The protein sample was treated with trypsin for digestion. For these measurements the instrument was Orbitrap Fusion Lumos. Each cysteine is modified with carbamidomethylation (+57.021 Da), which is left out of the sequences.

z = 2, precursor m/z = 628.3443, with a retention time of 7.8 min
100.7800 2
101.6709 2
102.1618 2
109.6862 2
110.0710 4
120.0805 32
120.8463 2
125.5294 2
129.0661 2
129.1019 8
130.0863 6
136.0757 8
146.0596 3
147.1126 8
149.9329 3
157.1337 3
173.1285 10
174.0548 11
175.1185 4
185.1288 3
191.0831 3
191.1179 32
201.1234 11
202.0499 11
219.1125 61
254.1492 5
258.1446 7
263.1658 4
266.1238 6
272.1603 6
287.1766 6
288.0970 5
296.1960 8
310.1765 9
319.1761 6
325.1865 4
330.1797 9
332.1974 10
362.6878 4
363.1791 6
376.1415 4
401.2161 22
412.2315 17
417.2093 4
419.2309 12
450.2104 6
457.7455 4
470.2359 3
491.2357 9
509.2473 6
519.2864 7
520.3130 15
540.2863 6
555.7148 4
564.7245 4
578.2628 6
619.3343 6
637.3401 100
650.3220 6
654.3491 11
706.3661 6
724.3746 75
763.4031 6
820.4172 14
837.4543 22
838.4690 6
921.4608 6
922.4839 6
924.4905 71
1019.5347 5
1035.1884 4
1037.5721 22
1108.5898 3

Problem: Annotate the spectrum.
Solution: 147.1126 is y1, 412.2315 is y3, 540.2863 is y5, 637.3401 is y6, 319.1761 is y6^2+, 724.3746 is y7, 362.6878 is y7^2+, 837.4543 is y8, 924.4905 is y9, 1037.5721 is y10, 519.2864 is y10^2+, 1108.5898 is y11, 219.1125 is b2, 332.1974 is b3, 419.2309 is b4, 619.3343 is b6, 129.1019 is y1-18, 130.0863 is y1-17, 258.1446 is y2-17, 706.3661 is y7-18, 820.4172 is y8-17, 401.2161 is b4-18, 191.1179 is a2, 129.0661 is internal GA, 157.1337 is internal AL-28, 173.1285 is internal LS-28, 185.1288 is internal AL, 201.1234 is internal LS, 254.1492 is internal ALS-18, 266.1238 is internal HQ, 272.1603 is internal ALS, 363.1791 is internal PGAH, 491.2357 is internal PGAHQ, 110.0710 is imm(H), 120.0805 is imm(F)

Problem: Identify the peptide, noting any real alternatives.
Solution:
1) FALSLSPGAHQK	secure, 99%

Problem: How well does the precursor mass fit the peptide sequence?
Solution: From the calculated m/z, 628.3433, an error of +1.6 ppm follows.

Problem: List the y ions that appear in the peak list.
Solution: y1, y3, y5, y6, y7, y8, y9, y10 and y11.